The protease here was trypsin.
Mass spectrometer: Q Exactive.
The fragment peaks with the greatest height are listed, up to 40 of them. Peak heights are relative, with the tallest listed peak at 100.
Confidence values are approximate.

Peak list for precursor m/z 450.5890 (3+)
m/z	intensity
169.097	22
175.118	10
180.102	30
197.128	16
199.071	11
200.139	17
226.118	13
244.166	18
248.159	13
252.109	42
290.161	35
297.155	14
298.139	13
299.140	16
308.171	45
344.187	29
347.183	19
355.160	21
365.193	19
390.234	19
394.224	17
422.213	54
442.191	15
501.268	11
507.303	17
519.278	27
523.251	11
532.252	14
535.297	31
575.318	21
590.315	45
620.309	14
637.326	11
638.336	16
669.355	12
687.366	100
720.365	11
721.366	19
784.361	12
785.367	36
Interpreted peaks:
ion	m/z
internal PA	169.097
internal HN	252.109
b3-H2O	290.161
internal PAE	298.139
b3	308.171
y7++	344.187
internal PAEG	355.160
internal LHN	365.193
y4	390.234
b4	422.213
internal PAEGS	442.191
y5-H2O	501.268
a5	507.303
y5	519.278
b5	535.297
y6	590.315
y7-H2O	669.355
y7	687.366
Top candidate: GLHNLKPAEGSVK
Conf.: near certain
Modifications: none
Chemical formula: C59H100N18O18
Cleavages seen: 7 of 12
Observed mass: 1348.745 Da